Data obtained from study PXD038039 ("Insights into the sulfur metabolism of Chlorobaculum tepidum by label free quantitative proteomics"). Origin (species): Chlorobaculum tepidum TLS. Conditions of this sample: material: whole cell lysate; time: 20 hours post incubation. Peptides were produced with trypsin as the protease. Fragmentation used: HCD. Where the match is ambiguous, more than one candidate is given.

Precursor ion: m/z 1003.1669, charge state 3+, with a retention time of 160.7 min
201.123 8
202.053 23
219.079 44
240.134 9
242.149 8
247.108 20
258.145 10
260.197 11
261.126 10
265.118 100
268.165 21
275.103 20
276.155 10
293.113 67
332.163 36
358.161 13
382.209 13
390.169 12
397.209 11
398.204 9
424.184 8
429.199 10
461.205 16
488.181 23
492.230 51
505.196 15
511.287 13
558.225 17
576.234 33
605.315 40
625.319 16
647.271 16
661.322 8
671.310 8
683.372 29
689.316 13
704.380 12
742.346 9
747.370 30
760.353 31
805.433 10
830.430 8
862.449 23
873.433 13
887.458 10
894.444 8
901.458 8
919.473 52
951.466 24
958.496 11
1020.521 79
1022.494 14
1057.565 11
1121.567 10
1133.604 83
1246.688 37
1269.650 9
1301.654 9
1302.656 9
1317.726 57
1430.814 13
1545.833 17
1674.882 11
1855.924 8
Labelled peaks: 242.149 is int. AGI, 260.197 is y2, 265.118 is a2, 268.165 is int. PAV, 275.103 is b2-H2O, 293.113 is b2, 382.209 is int. PAVN, 488.181 is int. PM(+15.99)QD, 683.372 is y6-CH4SO, 747.370 is y6, 887.458 is y8-CH4SO, 894.444 is y7, 951.466 is y8, 958.496 is y9-CH4SO, 1022.494 is y9, 1057.565 is y10-CH4SO, 1121.567 is y10, 1269.650 is y25-CH4SO^2+, 1301.654 is y25^2+
Top hit: EYIPAVNAGIQEAMKDGVVAGFPM(+15.99)QDIK
Certainty: very likely
PTMs: oxidation on M24 | Chemical formula: C133H211N33O42S2 | Intensity explained: 31% | Taxon: Chlorobaculum tepidum | Residues whose order the peaks leave open: E1-Y2, P4-V18, P23-D26, I27-K28
Likely interfering peptide: AM(+15.99)LEDIAILTGGTVISEEK (2+), giving 219.079 is b2, 276.155 is y2, 332.163 is b3, 461.205 is b4, 492.230 is y4, 576.234 is b5, 605.315 is y5, 689.316 is b6, 704.380 is y6, 760.353 is b7, 805.433 is y7, 862.449 is y8, 919.473 is y9, 1020.521 is y10, 1133.604 is y11, 1246.688 is y12, 1302.656 is b13, 1317.726 is y13, 1430.814 is y14, 1545.833 is y15, 1674.882 is y16